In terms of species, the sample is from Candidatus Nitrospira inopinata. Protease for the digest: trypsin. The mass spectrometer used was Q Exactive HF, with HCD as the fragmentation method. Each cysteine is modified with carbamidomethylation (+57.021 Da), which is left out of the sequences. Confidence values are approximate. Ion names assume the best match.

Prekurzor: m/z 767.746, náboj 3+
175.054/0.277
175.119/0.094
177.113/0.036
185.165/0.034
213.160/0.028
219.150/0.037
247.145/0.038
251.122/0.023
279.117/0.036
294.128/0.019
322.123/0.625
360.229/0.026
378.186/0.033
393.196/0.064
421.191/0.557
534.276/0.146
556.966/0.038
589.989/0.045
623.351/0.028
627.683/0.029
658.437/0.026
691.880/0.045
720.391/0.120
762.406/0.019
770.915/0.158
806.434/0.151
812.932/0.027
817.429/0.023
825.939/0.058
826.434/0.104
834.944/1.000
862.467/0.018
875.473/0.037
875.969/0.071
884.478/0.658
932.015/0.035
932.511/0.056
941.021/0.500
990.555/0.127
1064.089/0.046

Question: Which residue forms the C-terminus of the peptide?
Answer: R, arginine.

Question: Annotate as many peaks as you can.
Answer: 175.119 [y1], 658.437 [y5], 623.351 [y12++], 691.880 [y13++], 720.391 [y14++], 770.915 [y15++], 806.434 [y16++], 834.944 [y17++], 884.478 [y18++], 941.021 [y19++], 627.683 [y19+++], 990.555 [y20++], 1064.089 [y21++], 175.054 [b1], 322.123 [b2], 421.191 [b3], 534.276 [b4], 762.406 [y15-NH3++], 825.939 [y17-H2O++], 826.434 [y17-NH3++], 875.473 [y18-H2O++], 875.969 [y18-NH3++], 932.015 [y19-H2O++], 932.511 [y19-NH3++], 294.128 [a2], 393.196 [a3], 185.165 [int. VL-CO], 213.160 [int. VL], 219.150 [int. FV-CO], 247.145 [int. FV], 360.229 [int. FVL]

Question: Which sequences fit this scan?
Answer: (carb)-MFVLVGATGHTGSAAAETLLRR
Certainty: fairly confident